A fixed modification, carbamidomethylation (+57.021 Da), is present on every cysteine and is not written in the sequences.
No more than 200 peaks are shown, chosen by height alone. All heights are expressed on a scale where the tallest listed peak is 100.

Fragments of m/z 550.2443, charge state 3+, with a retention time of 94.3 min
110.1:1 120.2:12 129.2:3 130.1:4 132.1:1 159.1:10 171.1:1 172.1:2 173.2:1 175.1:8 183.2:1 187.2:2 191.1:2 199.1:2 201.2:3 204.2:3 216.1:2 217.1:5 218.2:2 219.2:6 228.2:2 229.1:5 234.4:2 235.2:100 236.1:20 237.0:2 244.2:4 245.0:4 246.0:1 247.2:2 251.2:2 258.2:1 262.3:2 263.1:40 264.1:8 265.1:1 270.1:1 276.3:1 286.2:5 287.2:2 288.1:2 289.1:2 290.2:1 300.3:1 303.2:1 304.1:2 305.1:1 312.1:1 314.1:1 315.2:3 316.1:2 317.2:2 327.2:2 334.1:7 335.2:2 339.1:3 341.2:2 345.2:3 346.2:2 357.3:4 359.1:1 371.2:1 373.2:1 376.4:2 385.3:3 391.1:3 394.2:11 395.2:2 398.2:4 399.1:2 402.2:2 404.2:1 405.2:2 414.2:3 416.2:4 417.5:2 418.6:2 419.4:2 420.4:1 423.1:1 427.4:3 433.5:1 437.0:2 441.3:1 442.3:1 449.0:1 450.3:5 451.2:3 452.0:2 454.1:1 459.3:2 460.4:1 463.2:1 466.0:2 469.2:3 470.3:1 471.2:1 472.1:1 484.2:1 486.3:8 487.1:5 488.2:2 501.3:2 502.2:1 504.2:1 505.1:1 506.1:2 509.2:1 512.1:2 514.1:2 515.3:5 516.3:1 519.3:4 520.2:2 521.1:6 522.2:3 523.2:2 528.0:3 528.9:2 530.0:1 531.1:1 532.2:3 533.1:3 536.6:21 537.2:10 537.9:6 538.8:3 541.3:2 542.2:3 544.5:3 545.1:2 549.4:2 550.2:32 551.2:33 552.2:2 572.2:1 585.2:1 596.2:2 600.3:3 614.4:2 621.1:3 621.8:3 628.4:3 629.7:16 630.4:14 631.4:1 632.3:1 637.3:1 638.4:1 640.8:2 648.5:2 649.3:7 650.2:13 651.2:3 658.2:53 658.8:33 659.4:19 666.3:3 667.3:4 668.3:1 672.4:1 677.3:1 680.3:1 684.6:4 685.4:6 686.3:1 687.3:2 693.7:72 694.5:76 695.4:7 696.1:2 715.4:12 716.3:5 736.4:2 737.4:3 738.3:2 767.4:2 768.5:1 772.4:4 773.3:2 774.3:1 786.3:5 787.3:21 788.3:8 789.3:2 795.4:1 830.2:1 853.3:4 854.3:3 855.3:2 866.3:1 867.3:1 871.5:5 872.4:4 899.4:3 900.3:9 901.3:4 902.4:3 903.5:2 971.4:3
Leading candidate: DFAGWTALHEACN(deam)R
Chance of being right: 0.99
Modifications: deamidation on N13
Molecular formula: C71H101N21O23S
Bonds covered: 11 of 13
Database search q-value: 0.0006
Protein: Ankyrin repeat domain-containing protein 11 (Ankrd11, E9Q4F7)
Position in protein: 198-211
Organism: Mus musculus
Stretches of unproven order: A11-N13
Marked peaks:
120.2,imm F
159.1,imm W
175.1,y1
235.2,a2
263.1,b2
334.1,b3
391.1,b4
394.2,y6^2+
486.3,y8^2+
521.1,y4
536.6,y9^2+
629.7,y10^2+
650.2,y5
651.2,y5 isotope
658.2,y11^2+
693.7,y12^2+
767.4,y13^2+
787.3,y6
788.3,y6 isotope
900.3,y7
901.3,y7 isotope

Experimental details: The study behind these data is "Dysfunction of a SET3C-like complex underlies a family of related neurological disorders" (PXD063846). Sample source (organism): Mus musculus. Recorded for this sample: material: cells; treatment: bait: wild-type EGFP-ANKRD11. Digest: trypsin. Ion dissociation was performed by HCD. Fragment tolerance: 0.5 m/z.